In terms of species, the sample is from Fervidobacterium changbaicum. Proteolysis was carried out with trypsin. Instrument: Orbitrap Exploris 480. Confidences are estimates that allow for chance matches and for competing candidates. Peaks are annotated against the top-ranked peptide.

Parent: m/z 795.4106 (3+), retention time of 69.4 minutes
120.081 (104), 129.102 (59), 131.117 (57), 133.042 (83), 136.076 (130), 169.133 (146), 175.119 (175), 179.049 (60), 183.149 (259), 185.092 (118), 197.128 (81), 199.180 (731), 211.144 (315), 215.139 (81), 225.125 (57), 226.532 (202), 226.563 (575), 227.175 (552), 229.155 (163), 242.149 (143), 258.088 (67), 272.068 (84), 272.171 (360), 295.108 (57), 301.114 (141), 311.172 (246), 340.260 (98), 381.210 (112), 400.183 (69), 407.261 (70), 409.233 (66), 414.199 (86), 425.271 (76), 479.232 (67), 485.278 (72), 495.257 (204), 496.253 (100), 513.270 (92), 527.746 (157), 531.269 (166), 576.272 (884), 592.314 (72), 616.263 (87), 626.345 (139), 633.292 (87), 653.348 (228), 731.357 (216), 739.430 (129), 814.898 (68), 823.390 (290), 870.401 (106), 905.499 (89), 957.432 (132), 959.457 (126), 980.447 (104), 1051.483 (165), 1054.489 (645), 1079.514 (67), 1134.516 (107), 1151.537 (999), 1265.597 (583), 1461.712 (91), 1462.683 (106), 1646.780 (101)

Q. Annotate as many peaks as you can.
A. immonium F (120.081) | immonium C(cam) (133.042) | int. VP-28 (169.133) | y1 (175.119) | int. PS (185.092) | int. VP (197.128) | a2 (199.180) | b2 (227.175) | int. LQ (242.149) | int. C(cam)P (258.088) | y2 (272.171) | int. QGD (301.114) | int. PVN (311.172) | b3 (340.260) | int. VPSP (381.210) | int. QGDV (400.183) | y3 (409.233) | int. LQGD (414.199) | int. PSPVN (495.257) | y9(2+) (527.746) | y10(2+) (576.272) | y11(2+) (633.292) | y5 (653.348) | y13(2+) (731.357) | b7 (739.430) | y15-17(2+) (814.898) | y15(2+) (823.390) | y7 (870.401) | b9-18 (905.499) | y8 (957.432) | y9 (1054.489) | y20(2+) (1079.514) | y10-17 (1134.516) | y10 (1151.537) | y11 (1265.597) | y13 (1461.712)

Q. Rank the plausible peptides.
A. IILQGDVPSPVNPPSGC(cam)PFHPR [0.99]

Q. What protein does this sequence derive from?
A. Peptide ABC transporter ATP-binding protein (CBS1_10015, A0ABX5QU85), residues 341 to 362.